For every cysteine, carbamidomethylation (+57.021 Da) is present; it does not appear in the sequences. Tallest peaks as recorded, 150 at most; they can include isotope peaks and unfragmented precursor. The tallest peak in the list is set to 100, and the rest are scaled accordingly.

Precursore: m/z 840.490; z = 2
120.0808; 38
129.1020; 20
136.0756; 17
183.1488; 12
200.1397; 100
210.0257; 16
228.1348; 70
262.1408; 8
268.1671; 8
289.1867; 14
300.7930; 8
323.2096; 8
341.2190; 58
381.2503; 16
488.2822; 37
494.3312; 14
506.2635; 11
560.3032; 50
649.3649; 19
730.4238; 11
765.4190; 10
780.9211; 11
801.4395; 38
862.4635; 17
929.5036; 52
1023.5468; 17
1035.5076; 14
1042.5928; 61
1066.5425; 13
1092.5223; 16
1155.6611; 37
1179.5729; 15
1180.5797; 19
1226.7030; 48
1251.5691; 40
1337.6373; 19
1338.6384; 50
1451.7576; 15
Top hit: IGSPVALLQALEAQAAK - confident
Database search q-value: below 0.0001
From protein: CHK kinase-like domain-containing protein (CELE_F49C12.7, Q27GQ6)
Order not shown by the fragments: I1-V5, L11-E12, A13-Q14, A15-K17
Fragment assignments: 289.1867 -> y3, 488.2822 -> y5, 730.4238 -> y7, 801.4395 -> y8, 929.5036 -> y9, 1042.5928 -> y10, 1155.6611 -> y11, 1226.7030 -> y12, 129.1020 -> y1-18, 200.1397 -> y2-18, 268.1671 -> int. PVA, 381.2503 -> int. PVAL, 494.3312 -> int. PVALL

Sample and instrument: This one is from Caenorhabditis elegans. Experimental condition: material: whole worms; extract: tryptic digest of worm lysate. Cleavage enzyme: trypsin. Analysis was carried out on Q Exactive.